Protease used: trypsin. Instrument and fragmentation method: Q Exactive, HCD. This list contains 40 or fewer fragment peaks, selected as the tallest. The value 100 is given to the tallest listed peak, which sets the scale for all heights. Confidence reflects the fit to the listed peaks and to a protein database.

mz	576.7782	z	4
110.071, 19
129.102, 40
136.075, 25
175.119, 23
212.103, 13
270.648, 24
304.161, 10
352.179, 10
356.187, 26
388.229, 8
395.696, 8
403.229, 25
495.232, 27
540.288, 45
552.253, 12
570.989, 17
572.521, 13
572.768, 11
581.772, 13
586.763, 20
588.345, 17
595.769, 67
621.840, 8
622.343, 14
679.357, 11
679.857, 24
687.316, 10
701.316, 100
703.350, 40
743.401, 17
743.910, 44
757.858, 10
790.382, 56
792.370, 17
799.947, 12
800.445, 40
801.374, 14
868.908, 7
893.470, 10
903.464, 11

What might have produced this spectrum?
WRRPDYDGGSPNLSYHVER
Probability correct: 99%

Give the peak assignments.
| m/z | ion |
|---|---|
| 110.071 | immonium H |
| 136.075 | immonium Y |
| 175.119 | y(1) |
| 212.103 | internal-PN |
| 270.648 | y(4)(2+) |
| 304.161 | y(2) |
| 352.179 | y(5)(2+) |
| 356.187 | b(5)(2+) |
| 395.696 | y(6)(2+) |
| 403.229 | y(3) |
| 495.232 | b(7)(2+) |
| 540.288 | y(4) |
| 552.253 | b(9)(2+) |
| 572.521 | p-NH3(4+) |
| 572.768 | p-NH3(4+) 13C |
| 586.763 | b(10)-H2O(2+) |
| 595.769 | b(10)(2+) |
| 701.316 | b(12)(2+) |
| 703.350 | y(5) |
| 757.858 | b(13)(2+) |
| 790.382 | y(6) |
| 792.370 | b(14)-H2O(2+) |
| 801.374 | b(14)(2+) |
| 903.464 | y(7) |

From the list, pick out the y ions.
y1, y2, y3, y4, y5, y6 and y7.

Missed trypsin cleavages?
1, C-terminal to R2.